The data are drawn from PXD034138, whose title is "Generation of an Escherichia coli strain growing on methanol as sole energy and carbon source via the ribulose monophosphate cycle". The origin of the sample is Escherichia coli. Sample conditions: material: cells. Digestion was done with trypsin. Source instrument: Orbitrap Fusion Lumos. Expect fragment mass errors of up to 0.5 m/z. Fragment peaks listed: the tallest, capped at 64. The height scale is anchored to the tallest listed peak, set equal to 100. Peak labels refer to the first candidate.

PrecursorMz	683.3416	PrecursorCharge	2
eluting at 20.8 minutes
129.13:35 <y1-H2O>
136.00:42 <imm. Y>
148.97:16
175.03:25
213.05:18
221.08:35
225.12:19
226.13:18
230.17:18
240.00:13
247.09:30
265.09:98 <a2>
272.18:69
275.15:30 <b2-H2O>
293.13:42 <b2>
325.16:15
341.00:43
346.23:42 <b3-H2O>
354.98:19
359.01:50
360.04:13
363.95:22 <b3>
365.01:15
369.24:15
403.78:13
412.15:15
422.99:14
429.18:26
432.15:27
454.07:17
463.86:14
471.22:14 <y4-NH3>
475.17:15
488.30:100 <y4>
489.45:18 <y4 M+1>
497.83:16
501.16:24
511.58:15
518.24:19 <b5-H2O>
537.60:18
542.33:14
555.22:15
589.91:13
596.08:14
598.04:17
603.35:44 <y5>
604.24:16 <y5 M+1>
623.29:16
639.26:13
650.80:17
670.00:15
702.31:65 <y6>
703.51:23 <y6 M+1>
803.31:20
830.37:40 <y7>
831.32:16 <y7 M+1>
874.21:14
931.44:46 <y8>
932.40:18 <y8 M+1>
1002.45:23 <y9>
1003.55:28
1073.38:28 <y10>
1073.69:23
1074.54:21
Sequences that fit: {"EYAATQVDGQRK": "very strong, 99%"}
Formula: C57H92N18O21
Precursor error: +0.2 ppm
Intensity explained: 47%
Bonds covered: 7 of 11
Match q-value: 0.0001
From protein: Isoleucine--tRNA ligase (ileS, Q8XA49)
Organism: Escherichia coli
Precursor neutral mass: 1364.669 Da
Order not shown by the fragments: E1-Y2, G9-K12